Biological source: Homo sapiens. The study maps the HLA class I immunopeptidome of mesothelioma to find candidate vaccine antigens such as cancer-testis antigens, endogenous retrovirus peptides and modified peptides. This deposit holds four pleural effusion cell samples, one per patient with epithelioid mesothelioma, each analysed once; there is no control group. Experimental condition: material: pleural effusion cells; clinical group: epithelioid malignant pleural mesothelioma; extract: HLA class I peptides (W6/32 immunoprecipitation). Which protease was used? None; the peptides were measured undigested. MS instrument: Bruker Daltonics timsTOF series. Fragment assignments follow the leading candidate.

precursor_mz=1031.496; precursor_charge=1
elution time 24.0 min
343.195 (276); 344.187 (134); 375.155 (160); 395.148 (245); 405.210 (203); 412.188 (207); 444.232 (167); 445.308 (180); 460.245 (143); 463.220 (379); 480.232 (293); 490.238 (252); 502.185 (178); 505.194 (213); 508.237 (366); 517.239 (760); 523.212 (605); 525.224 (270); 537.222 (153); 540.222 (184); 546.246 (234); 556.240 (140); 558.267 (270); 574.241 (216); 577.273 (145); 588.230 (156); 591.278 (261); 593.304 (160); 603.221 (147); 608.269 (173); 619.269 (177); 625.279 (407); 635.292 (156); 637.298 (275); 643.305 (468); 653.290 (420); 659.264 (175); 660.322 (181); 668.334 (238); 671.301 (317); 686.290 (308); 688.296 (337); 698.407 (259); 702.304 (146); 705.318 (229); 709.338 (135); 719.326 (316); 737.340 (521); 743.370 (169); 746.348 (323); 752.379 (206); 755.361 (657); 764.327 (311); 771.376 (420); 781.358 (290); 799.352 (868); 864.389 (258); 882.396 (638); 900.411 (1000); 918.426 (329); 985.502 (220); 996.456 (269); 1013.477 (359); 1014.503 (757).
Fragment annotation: 668.334 is y6, 755.361 is y7, 918.426 is y8, 508.237 is b5, 671.301 is b6, 799.352 is b7, 900.411 is b8, 343.195 is y3-H2O, 593.304 is y5-H2O, 737.340 is y7-H2O, 490.238 is b5-H2O, 653.290 is b6-H2O, 781.358 is b7-H2O, 882.396 is b8-H2O, 643.305 is a6, 771.376 is a7, 1013.477 is precursor-H2O, 1014.503 is precursor-NH3
Best match: LYSGSYQTI
Reliability: 0.99
Matched intensity: 43% | Bonds covered: 7 of 8 | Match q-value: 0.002 | Measured neutral mass: 1030.489 Da | Order not fixed by the main ion series: G4-S5